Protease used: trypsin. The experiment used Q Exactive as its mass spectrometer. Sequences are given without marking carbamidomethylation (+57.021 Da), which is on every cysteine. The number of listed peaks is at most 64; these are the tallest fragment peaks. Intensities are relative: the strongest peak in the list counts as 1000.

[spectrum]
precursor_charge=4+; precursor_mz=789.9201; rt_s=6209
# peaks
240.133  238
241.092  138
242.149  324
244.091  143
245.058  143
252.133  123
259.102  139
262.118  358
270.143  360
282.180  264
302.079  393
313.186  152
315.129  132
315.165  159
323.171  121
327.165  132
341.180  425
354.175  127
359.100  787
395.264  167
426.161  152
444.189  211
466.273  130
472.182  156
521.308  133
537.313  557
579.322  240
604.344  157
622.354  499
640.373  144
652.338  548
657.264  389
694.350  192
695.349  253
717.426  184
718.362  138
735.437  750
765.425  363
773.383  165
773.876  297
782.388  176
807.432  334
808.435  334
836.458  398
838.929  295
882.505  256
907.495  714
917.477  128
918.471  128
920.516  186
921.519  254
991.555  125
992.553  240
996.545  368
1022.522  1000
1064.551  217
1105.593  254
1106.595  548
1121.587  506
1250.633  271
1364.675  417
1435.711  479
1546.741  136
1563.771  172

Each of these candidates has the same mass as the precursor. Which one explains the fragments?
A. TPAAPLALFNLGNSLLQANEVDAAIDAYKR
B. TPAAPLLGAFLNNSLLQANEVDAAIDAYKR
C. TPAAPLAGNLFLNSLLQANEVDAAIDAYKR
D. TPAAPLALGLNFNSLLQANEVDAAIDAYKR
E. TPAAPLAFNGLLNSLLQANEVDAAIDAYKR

Final answer: A, TPAAPLALFNLGNSLLQANEVDAAIDAYKR. Number of matched b and y ions: 21 for A, 17 for B, 18 for C, 19 for D and 18 for E.

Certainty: 0.99
Ion assignments:
240.133: internal-PAA
241.092: internal-GNS-18
242.149: a3
244.091: internal-NE
252.133: b3-18
259.102: internal-GNS
262.118: internal-FN
270.143: b3
282.180: internal-APL
313.186: a4
315.129: internal-ANE
315.165: internal-NSL
323.171: b4-18
341.180: b4
395.264: internal-PLAL
466.273: y3
521.308: internal-PAAPLA
537.313: y4
604.344: b7-18
622.354: b7
652.338: y5
717.426: b8-18
718.362: y13^2+
735.437: b8
765.425: y6
773.383: y14-18^2+
773.876: y14-17^2+
782.388: y14^2+
836.458: y7
838.929: y15^2+
882.505: b9
907.495: y8
996.545: b10
1022.522: y9
1121.587: y10
1250.633: y11
1364.675: y12
1435.711: y13
1546.741: y14-17
1563.771: y14